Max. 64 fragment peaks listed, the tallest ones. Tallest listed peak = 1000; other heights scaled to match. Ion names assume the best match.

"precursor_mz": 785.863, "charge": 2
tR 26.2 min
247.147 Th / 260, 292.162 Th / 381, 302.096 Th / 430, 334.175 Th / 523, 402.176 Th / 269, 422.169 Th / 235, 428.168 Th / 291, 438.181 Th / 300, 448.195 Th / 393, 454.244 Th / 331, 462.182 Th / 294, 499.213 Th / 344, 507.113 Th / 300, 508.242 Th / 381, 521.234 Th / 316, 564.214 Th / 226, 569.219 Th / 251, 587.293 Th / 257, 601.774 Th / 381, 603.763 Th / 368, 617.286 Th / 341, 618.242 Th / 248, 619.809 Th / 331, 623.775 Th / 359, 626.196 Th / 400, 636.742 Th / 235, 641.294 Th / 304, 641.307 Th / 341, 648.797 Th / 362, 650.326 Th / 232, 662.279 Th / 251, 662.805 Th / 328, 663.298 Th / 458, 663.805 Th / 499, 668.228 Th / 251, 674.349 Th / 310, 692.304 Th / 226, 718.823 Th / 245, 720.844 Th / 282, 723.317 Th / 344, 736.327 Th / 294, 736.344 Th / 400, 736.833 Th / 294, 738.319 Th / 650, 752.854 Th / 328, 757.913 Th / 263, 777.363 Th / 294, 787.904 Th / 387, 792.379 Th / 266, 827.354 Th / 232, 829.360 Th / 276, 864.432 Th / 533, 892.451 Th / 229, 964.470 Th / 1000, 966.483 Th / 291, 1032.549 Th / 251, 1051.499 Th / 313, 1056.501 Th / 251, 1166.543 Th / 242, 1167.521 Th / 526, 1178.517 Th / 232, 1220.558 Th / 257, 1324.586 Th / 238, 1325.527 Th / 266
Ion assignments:
b(2): 247.147
b(3): 334.175
y(13)^2+: 662.805
y(14)^2+: 736.344
precursor-17^2+: 777.363
y(7): 792.379
y(9): 964.470
y(10): 1051.499
y(11): 1166.543
y(12)-17: 1220.558
y(13): 1324.586
Candidates, best first:
- VFSAN[Deamidated]STAAC[Carbamidomethyl]TELAK - confident
Mods: deamidation on N5 and carbamidomethylation on C10 | Molecular formula: C66H107N17O25S | Monoisotopic mass: 1569.7345 Da | Bond coverage: 7 of 14

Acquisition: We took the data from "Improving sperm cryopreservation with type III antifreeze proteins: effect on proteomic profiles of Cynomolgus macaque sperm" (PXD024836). The sample: organism: Macaca fascicularis; material: sperm. Peptides were produced with trypsin as the protease. Instrument: timsTOF Pro.